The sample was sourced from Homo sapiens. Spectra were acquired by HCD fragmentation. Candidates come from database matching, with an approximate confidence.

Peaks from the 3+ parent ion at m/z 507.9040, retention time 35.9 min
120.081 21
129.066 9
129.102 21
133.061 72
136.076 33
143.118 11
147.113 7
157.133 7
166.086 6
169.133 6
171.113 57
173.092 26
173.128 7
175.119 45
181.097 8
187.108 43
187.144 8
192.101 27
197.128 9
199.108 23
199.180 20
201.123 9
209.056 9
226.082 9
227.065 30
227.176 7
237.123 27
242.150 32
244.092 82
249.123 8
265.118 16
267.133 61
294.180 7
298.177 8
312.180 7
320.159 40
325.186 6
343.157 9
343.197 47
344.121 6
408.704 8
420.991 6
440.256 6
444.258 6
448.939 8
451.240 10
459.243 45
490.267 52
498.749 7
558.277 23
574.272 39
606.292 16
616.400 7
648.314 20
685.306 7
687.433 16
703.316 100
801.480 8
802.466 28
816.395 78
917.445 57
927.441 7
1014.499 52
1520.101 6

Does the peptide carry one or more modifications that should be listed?
Nope.

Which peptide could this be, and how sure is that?
DQYTPTIEDFHR (prob. 0.99)

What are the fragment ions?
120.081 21 immonium F
129.066 9 n/a
129.102 21 n/a
133.061 72 n/a
136.076 33 immonium Y
143.118 11 n/a
147.113 7 n/a
157.133 7 n/a
166.086 6 n/a
169.133 6 n/a
171.113 57 int(TP-CO)
173.092 26 n/a
173.128 7 n/a
175.119 45 y(1)+
181.097 8 int(TP-H2O)
187.108 43 n/a
187.144 8 n/a
192.101 27 n/a
197.128 9 n/a
199.108 23 int(TP)
199.180 20 n/a
201.123 9 n/a
209.056 9 n/a
226.082 9 b(2)-H2O+
227.065 30 b(2)-NH3+
227.176 7 n/a
237.123 27 int(YT-CO)
242.150 32 n/a
244.092 82 b(2)+
249.123 8 n/a
265.118 16 int(YT)
267.133 61 n/a
294.180 7 n/a
298.177 8 n/a
312.180 7 y(2)+
320.159 40 n/a
325.186 6 n/a
343.157 9 y(5)-H2O++
343.197 47 n/a
344.121 6 n/a
408.704 8 y(6)++
420.991 6 n/a
440.256 6 n/a
444.258 6 n/a
448.939 8 n/a
451.240 10 n/a
459.243 45 y(3)+
490.267 52 n/a
498.749 7 y(8)-H2O++
558.277 23 y(9)++
574.272 39 y(4)+
606.292 16 n/a
616.400 7 n/a
648.314 20 n/a
685.306 7 y(5)-H2O+
687.433 16 n/a
703.316 100 y(5)+
801.480 8 n/a
802.466 28 n/a
816.395 78 y(6)+
917.445 57 y(7)+
927.441 7 n/a
1014.499 52 y(8)+
1520.101 6 n/a

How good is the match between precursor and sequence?
Error +0.4 ppm vs. calculated m/z 507.9038.

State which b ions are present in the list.
b2.